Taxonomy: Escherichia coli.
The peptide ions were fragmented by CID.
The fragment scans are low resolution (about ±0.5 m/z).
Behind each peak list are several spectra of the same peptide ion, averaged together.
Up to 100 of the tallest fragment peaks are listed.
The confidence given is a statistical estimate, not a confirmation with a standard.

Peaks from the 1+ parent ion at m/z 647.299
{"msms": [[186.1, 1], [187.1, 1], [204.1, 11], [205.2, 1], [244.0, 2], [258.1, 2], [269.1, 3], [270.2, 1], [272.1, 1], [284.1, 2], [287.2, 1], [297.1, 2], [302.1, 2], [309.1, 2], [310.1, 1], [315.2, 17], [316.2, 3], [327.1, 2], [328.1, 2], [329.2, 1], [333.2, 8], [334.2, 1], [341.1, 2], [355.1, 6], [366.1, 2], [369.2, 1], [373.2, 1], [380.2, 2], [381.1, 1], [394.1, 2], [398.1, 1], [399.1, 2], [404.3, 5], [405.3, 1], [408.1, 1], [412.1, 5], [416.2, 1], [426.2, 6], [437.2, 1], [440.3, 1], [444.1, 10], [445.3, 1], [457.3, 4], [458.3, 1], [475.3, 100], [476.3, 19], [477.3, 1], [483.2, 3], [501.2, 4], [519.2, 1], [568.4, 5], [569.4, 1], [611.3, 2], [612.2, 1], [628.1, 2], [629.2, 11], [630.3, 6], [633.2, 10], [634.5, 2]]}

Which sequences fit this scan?
GDAAEGK, 0.99

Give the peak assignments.
204.1  y2
297.1  b4-H2O
315.2  b4
333.2  y3
426.2  b5-H2O
444.1  b5
445.3  b5 isotope
475.3  y5
476.3  y5 isotope
483.2  b6-H2O